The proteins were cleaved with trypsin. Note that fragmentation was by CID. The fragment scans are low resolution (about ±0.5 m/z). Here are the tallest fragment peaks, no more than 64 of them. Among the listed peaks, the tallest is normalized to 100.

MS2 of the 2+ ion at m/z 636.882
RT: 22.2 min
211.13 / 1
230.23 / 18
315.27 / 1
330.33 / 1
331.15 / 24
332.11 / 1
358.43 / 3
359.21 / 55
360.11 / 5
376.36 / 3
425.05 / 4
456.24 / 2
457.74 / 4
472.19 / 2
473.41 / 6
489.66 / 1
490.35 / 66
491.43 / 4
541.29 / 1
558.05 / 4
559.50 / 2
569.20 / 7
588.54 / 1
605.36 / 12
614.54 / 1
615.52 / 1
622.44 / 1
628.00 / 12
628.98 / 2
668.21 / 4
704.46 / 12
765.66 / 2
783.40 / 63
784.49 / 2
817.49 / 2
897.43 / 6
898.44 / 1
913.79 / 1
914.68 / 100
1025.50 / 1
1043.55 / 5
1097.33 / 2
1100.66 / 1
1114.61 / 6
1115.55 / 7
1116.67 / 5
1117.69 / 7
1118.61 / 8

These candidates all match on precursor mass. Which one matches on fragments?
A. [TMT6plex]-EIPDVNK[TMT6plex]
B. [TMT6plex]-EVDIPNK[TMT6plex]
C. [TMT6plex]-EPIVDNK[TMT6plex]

The answer is [TMT6plex]-EPIVDNK[TMT6plex], option C. The b and y ions that match come to 10 for A, 7 for B and 13 for C.

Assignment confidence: near certain
Marked peaks:
376.36 → y1
490.35 → y2
605.36 → y3
704.46 → y4
914.68 → y6
457.74 → y6²⁺
359.21 → b1
456.24 → b2
569.20 → b3
783.40 → b5
473.41 → y2-NH3
331.15 → a1
628.00 → precursor-H2O²⁺
360.11 → b1 13C
491.43 → y2 13C
784.49 → b5 13C